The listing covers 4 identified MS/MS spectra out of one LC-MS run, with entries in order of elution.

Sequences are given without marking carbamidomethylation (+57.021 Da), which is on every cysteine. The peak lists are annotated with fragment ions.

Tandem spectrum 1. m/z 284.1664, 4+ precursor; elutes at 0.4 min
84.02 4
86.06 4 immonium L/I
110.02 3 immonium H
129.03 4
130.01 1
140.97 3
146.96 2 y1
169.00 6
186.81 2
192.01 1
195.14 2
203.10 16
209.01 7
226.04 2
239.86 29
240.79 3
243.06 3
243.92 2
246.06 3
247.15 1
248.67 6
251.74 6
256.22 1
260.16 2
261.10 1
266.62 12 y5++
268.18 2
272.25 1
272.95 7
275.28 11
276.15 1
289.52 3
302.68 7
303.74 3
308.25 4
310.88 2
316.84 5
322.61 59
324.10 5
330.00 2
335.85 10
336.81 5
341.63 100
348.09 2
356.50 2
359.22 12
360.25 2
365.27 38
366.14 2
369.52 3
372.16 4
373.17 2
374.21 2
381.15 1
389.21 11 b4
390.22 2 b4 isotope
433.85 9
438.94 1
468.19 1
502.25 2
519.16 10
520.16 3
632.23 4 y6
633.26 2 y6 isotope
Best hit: GHGHLTSLLAK
Confidence: 90%
Species: Mus musculus
Order taken from the database: G1-H4, S7-A10

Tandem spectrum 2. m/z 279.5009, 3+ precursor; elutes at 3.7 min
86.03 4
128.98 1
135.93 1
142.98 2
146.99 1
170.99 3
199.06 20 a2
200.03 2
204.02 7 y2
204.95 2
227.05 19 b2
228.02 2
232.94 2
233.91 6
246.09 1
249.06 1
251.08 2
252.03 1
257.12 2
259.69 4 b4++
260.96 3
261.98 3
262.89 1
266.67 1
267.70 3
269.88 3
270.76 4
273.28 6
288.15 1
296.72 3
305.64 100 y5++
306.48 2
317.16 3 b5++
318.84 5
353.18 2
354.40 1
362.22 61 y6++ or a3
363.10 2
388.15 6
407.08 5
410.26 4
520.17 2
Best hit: LLYKDGK
Confidence: 99%
Order taken from the database: Y3-K4, G6-K7

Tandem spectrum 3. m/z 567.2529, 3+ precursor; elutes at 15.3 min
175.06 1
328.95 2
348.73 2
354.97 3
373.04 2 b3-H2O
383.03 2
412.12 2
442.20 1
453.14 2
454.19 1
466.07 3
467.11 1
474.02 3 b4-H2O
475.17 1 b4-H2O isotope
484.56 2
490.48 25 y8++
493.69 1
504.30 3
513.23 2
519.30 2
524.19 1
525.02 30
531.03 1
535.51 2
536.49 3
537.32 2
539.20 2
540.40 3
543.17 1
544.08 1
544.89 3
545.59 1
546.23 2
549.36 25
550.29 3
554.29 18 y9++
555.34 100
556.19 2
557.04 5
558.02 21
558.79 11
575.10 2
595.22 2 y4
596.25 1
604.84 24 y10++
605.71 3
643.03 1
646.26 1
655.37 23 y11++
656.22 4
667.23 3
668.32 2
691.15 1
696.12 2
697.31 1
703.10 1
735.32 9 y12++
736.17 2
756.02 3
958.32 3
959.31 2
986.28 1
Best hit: ETCTTKPGETCM(+15.99)IR
Confidence: 99%
Order taken from the database: E1-T2, P7-T10, C11-R14

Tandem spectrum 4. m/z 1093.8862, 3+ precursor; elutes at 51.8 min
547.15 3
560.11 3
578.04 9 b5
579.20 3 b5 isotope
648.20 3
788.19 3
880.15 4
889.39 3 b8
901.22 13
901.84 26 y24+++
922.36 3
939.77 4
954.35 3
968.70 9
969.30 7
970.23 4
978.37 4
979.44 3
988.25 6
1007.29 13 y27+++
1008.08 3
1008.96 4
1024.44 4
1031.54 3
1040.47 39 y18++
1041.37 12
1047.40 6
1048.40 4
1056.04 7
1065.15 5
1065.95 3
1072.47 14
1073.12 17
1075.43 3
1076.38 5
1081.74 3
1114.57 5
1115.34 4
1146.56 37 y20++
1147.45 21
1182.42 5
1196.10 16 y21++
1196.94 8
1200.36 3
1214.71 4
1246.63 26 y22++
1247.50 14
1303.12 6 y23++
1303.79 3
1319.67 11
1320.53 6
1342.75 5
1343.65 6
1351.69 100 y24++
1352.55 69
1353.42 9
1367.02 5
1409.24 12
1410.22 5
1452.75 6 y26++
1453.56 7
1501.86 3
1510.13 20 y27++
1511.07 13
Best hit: LFDSDPITVVLPEEVSKDNPKFM(+15.99)DTVAEK
Confidence: 90%
Species: Mus musculus
Order taken from the database: L1-F2, S4-D5, V10-L11, P12-K29

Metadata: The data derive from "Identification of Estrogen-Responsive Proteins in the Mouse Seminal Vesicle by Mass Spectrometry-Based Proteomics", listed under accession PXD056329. Species: Mus musculus. The sample: strain: CD-1; material: seminal vesicle; health: orchidectomized; treatment: vehicle (corn oil); time: 5 days daily injection, 24 h after last dose. Digestion was done with trypsin. Spectra were acquired on LTQ Orbitrap Velos. The fragment scans are low resolution (about ±0.5 m/z).